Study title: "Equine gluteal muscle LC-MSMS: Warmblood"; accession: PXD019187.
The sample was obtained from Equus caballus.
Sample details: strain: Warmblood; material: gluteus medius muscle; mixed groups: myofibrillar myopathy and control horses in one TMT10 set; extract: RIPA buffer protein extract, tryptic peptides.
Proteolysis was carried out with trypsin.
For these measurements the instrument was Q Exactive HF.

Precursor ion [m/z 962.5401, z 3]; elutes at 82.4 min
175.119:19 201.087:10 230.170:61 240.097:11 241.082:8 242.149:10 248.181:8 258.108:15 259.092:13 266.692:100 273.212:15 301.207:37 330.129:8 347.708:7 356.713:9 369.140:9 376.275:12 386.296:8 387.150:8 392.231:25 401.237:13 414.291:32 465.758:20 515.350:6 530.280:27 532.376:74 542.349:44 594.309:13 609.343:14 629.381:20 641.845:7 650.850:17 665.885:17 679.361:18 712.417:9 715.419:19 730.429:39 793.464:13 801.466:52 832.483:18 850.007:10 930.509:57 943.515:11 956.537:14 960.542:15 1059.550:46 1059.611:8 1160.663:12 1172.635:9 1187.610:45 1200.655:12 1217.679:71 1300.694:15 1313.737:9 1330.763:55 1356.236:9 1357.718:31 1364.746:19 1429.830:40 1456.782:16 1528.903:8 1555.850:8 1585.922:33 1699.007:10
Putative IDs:
1. [+229.1629]-ALQSTAEEQLGVVLGTVQGQDK[+229.1629]R 0.99
Molecular formula: C118[13C]8H215N33[15N]2O41; Calculated monoisotopic mass: 2884.6024 Da; Mass error: -1.4 ppm; Explained intensity: 86%; Protein match: Atypical kinase COQ8A, mitochondrial (COQ8A, A0A9L0SB36)
Labelled peaks:
y(1) 175.119
AE internal 201.087
whole tag 230.170
EQ-H2O internal 240.097
EE-H2O internal 241.082
LQ internal 242.149
EQ internal 258.108
EE internal 259.092
y(2)²⁺ 266.692
a(1) 273.212
b(1) 301.207
AEE internal 330.129
EEQ-H2O internal 369.140
a(2) 386.296
EEQ internal 387.150
b(2) 414.291
y(2)-NH3 515.350
y(2) 532.376
b(3) 542.349
y(9)²⁺ 609.343
b(4) 629.381
y(10)²⁺ 665.885
b(5)-H2O 712.417
y(11)²⁺ 715.419
b(5) 730.429
y(13)²⁺ 793.464
b(6) 801.466
y(5) 832.483
y(14)²⁺ 850.007
b(7) 930.509
y(6)-NH3 943.515
p-H2O³⁺ 956.537
y(6) 960.542
b(8) 1059.550
y(7) 1059.611
y(8) 1160.663
y(20)²⁺ 1172.635
b(9) 1187.610
y(9)-NH3 1200.655
y(9) 1217.679
b(10) 1300.694
y(10)-NH3 1313.737
y(10) 1330.763
b(11) 1357.718
y(11) 1429.830
b(12) 1456.782
y(12) 1528.903
b(13) 1555.850
y(13) 1585.922
y(14) 1699.007